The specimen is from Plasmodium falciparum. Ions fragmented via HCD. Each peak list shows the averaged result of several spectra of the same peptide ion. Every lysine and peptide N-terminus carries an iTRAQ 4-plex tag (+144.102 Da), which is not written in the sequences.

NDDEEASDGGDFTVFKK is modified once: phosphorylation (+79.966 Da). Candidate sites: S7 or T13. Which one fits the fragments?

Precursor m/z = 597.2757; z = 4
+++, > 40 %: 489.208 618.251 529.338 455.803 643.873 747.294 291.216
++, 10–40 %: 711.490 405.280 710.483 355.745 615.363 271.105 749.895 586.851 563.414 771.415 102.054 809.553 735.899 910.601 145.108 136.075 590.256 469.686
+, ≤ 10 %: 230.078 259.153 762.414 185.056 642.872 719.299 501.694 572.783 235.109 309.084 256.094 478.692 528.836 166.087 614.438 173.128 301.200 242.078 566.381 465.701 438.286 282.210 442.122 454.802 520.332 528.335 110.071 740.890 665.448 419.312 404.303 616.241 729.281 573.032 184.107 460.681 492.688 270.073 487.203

S7 is the site: NDDEEAS(ph)DGGDFTVFKK. Fits S7, not T13: y5^2+ at 455.803, y6^2+ at 529.338 and y9^2+ at 643.873.

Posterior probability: 99%
Assignments:
102.05: E immonium
145.11: whole tag
230.08: int DGG
259.15: b1
282.21: y2^2+
291.22: y1
355.75: y3^2+
405.28: y4^2+
455.80: y5^2+
489.21: b3
520.33: y6-H2O^2+
529.34: y6^2+
563.41: y2
572.78: prec-H3PO4^4+
573.03: prec-H3PO4^4+ iso1
586.85: y7^2+
590.26: a4
615.36: y8^2+
618.25: b4
643.87: y9^2+
710.48: y3
719.30: a5
729.28: b5-H2O
735.90: y11-H3PO4^2+
747.29: b5
771.42: y12-H3PO4^2+
809.55: y4
910.60: y5